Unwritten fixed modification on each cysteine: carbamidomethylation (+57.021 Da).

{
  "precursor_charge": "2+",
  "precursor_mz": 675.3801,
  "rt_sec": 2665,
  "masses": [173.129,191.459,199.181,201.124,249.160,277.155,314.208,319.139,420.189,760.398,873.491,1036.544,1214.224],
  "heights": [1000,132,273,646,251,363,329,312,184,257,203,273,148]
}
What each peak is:
173.129  a2
201.124  b2
249.160  internal-LY-CO
277.155  internal-LY
314.208  b3
319.139  y2
420.189  y3
760.398  y6
873.491  y7
1036.544  y8
Peptide call: SILYLLNLTHY
P(correct): 99%
Next best: none close
PTMs: none
Formula: C65H100N14O17
Mass error: +4.9 ppm
Matched intensity: 87%
Bond coverage: 6 of 10
Precursor neutral mass: 1348.746 Da
Specificity: one end was not made by the enzyme
Order taken from the database: S1-I2, L6-L8, H10-Y11

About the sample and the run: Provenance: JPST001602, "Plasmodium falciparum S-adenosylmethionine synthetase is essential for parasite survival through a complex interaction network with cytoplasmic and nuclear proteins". Recorded for this sample: organism: Plasmodium falciparum; strain: NF54; extract: streptavidin pull-down of biotinylated proteins; method: nanoLC-MS/MS Orbitrap Exploris 480 DDA positive mode. Digestion enzyme: trypsin. Fragmentation was carried out by HCD.